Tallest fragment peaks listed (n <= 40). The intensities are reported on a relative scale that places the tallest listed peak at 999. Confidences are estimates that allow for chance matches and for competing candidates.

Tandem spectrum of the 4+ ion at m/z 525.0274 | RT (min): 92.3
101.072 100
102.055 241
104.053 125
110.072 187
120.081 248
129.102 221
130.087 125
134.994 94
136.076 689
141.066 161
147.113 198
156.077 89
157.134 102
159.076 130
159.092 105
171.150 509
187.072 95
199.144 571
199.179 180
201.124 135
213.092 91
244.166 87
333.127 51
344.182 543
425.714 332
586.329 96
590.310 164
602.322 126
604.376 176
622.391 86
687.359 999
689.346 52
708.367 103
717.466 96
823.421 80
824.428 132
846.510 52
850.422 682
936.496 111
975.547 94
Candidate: ADMNVHLLPMEELTSRLK (90%)
Modified residues: none; Elemental formula: C90H153N25O28S2; Calculated monoisotopic mass: 2096.0758 Da; Error: +2.2 ppm; Bonds covered: 7 of 17; Protein's organism: Mus musculus; Observed mass: 2096.080 Da; Residues whose order the peaks leave open: A1-D2, M3-L8, P9-M10, T14-L17
Assignments:
101.072 100 none
102.055 241 immonium E
104.053 125 immonium M
110.072 187 immonium H
120.081 248 none
129.102 221 y1-18
130.087 125 y1-17
134.994 94 none
136.076 689 none
141.066 161 none
147.113 198 y1
156.077 89 none
157.134 102 none
159.076 130 a2
159.092 105 none
171.150 509 none
187.072 95 b2
199.144 571 none
199.179 180 none
201.124 135 none
213.092 91 none
244.166 87 none
333.127 51 none
344.182 543 none
425.714 332 none
586.329 96 none
590.310 164 none
602.322 126 y10^2+
604.376 176 y5
622.391 86 none
687.359 999 none
689.346 52 none
708.367 103 none
717.466 96 y6
823.421 80 none
824.428 132 none
846.510 52 y7
850.422 682 none
936.496 111 none
975.547 94 y8

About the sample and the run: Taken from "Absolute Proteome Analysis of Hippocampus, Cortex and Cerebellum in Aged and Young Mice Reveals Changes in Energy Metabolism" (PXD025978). The origin of the sample is Mus musculus. The proteins underwent trypsin digestion. Data were collected with HCD fragmentation on Q Exactive HF.